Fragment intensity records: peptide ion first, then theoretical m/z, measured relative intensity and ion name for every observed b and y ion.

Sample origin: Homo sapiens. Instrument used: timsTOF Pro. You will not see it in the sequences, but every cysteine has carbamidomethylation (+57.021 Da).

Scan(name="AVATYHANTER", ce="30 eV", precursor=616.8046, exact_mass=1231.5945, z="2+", mz=np.array([242.1499, 519.2521, 590.2892, 643.3198, 714.3569, 727.3482, 890.4115, 991.4592, 1062.4963]), intensity=np.array([806, 380, 660, 58, 520, 374, 999, 502, 427]), ann=["b(3)", "y(4)", "y(5)", "b(6)", "b(7)", "y(6)", "y(7)", "y(8)", "y(9)"])

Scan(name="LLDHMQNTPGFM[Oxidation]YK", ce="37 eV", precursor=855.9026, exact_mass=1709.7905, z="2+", mz=np.array([610.3018, 661.3014, 738.3604, 758.3542, 1101.5034]), intensity=np.array([919, 999, 440, 699, 90]), ann=["b(5)", "y(5)", "b(6)", "y(6)", "y(9)"])

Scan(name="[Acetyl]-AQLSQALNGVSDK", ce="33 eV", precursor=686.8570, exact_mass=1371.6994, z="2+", mz=np.array([442.2296, 619.3046, 641.3253, 803.4258, 925.4738, 931.4843, 1131.6005]), intensity=np.array([782, 791, 674, 658, 583, 508, 999]), ann=["b(4)", "y(6)", "b(6)", "y(8)", "b(9)", "y(9)", "y(11)"])

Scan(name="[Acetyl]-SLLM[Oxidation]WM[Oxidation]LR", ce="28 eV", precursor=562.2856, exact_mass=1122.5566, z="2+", mz=np.array([356.2180, 621.3177, 768.3531, 881.4372, 949.4521]), intensity=np.array([711, 503, 695, 999, 352]), ann=["b(3)", "y(4)", "y(5)", "y(6)", "b(7)"])

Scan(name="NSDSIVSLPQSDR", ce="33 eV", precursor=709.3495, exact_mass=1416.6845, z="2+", mz=np.array([290.1459, 517.2253, 602.2892, 616.2937, 715.3734, 802.4053, 816.4098, 901.4738, 1014.5579, 1041.5211, 1101.5898, 1216.6168, 1243.5801]), intensity=np.array([479, 501, 275, 999, 332, 79, 324, 238, 400, 449, 207, 211, 170]), ann=["y(2)", "b(5)", "y(5)", "b(6)", "y(6)", "y(7)", "b(8)", "y(8)", "y(9)", "b(10)", "y(10)", "y(11)", "b(12)"])

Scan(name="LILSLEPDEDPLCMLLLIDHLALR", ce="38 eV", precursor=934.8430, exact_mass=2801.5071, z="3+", mz=np.array([340.2595, 427.2915, 472.3242, 475.7927, 540.3755, 609.3831, 669.4182, 724.4100, 837.4941, 839.4808, 950.5782, 1063.6622, 1067.5554, 1132.0767, 1176.7463, 1188.6188, 1232.1348, 1288.6768, 1580.9015]), intensity=np.array([289, 703, 351, 999, 634, 269, 523, 62, 393, 296, 282, 510, 882, 944, 269, 538, 772, 372, 214]), ann=["b(3)", "b(4)", "y(4)", "y(8)^2+", "b(5)", "y(5)", "b(6)", "y(6)", "y(7)", "y(14)^2+", "y(8)", "y(9)", "y(18)^2+", "y(19)^2+", "y(10)", "y(20)^2+", "y(21)^2+", "y(22)^2+", "y(13)"])

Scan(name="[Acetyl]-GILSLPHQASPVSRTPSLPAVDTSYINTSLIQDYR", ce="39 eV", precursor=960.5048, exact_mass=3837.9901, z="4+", mz=np.array([498.2614, 555.2829, 743.4122, 844.9099, 888.4938, 929.9627]), intensity=np.array([763, 719, 870, 892, 774, 999]), ann=["y(8)^2+", "y(9)^2+", "b(14)^2+", "y(14)^2+", "b(8)", "y(16)^2+"])

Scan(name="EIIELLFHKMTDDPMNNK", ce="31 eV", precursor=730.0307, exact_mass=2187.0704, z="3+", mz=np.array([243.1339, 356.2180, 916.9371, 973.4791]), intensity=np.array([303, 671, 999, 492]), ann=["b(2)", "b(3)", "y(15)^2+", "y(16)^2+"])

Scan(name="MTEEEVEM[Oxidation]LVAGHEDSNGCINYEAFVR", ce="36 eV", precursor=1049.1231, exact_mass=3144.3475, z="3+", mz=np.array([362.1380, 421.2558, 491.1806, 492.2929, 586.2819, 620.2232, 621.3355, 715.3301, 719.2916, 736.8234, 784.3988, 837.3649, 848.3342, 898.4418, 934.4050, 969.9236, 995.3696, 1011.5258, 1019.4578, 1075.9999, 1207.5221, 1214.0388, 1228.5779, 1342.6208, 1673.7224]), intensity=np.array([82, 999, 347, 530, 781, 673, 340, 401, 591, 727, 313, 673, 292, 639, 890, 911, 272, 353, 802, 462, 557, 367, 449, 292, 367]), ann=["b(3)", "y(3)", "b(4)", "y(4)", "y(9)^2+", "b(5)", "y(5)", "y(12)^2+", "b(6)", "b(13)^2+", "y(6)", "y(14)^2+", "b(7)", "y(7)", "y(16)^2+", "y(17)^2+", "b(8)", "y(8)", "y(18)^2+", "y(19)^2+", "b(10)", "y(21)^2+", "y(10)", "y(11)", "y(14)"])

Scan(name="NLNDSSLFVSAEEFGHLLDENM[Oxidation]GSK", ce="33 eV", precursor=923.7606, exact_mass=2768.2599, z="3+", mz=np.array([228.1343, 342.1772, 457.2041, 544.2361, 631.2682, 744.3522, 874.3997, 890.3964, 891.4207, 909.3982, 1013.4648, 1044.9973, 1070.0068, 1113.5228, 1157.0388, 1271.5737]), intensity=np.array([707, 761, 999, 75, 591, 469, 455, 619, 584, 557, 544, 320, 591, 517, 401, 693]), ann=["b(2)", "b(3)", "b(4)", "b(5)", "b(6)", "b(7)", "b(16)^2+", "y(16)^2+", "b(8)", "y(8)", "y(18)^2+", "b(19)^2+", "y(19)^2+", "y(20)^2+", "y(21)^2+", "y(23)^2+"])

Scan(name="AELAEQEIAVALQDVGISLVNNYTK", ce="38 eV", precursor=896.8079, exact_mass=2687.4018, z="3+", mz=np.array([385.2082, 469.7507, 514.2507, 554.8035, 639.3097, 642.3093, 771.3519, 884.4360, 938.4942, 955.4731, 1051.5782, 1054.5415, 1108.5997, 1125.5786]), intensity=np.array([283, 999, 314, 691, 232, 572, 591, 478, 704, 502, 547, 565, 75, 276]), ann=["b(4)", "y(8)^2+", "b(5)", "y(10)^2+", "y(5)", "b(6)", "b(7)", "b(8)", "y(8)", "b(9)", "y(9)", "b(10)", "y(10)", "b(11)"])

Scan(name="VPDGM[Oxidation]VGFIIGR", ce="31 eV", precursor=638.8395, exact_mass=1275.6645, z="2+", mz=np.array([232.1404, 312.1554, 345.2245, 369.1768, 458.3085, 516.2123, 605.3770, 615.2807, 662.3984, 672.3021, 761.4669, 819.3705, 908.5023, 932.4546, 965.5237, 1045.5387, 1080.5507, 1177.6034]), intensity=np.array([721, 647, 633, 341, 264, 707, 306, 693, 999, 352, 964, 390, 243, 331, 334, 183, 426, 77]), ann=["y(2)", "b(3)", "y(3)", "b(4)", "y(4)", "b(5)", "y(5)", "b(6)", "y(6)", "b(7)", "y(7)", "b(8)", "y(8)", "b(9)", "y(9)", "b(10)", "y(10)", "y(11)"])

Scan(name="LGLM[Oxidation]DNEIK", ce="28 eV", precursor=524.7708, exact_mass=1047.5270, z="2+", mz=np.array([389.2395, 431.2323, 503.2824, 546.2592, 618.3093, 660.3021, 789.3447, 902.4288, 935.4503]), intensity=np.array([518, 999, 467, 560, 639, 367, 518, 359, 460]), ann=["y(3)", "b(4)", "y(4)", "b(5)", "y(5)", "b(6)", "b(7)", "b(8)", "y(8)"])

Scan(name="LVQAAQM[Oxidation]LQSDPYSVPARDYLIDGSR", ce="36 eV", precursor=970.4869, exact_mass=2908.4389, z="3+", mz=np.array([319.1725, 341.2183, 412.2554, 611.3511, 631.8280, 681.3622, 758.3865, 854.9363, 912.4498, 955.9658, 999.5292, 1076.5371, 1150.0548, 1214.0841, 1249.6027, 1349.1505]), intensity=np.array([811, 999, 349, 523, 557, 724, 389, 778, 597, 543, 650, 456, 664, 127, 751, 483]), ann=["y(3)", "b(3)", "b(4)", "b(6)", "y(11)^2+", "y(12)^2+", "b(7)", "y(15)^2+", "y(16)^2+", "y(17)^2+", "b(9)", "y(19)^2+", "y(20)^2+", "y(21)^2+", "y(22)^2+", "y(24)^2+"])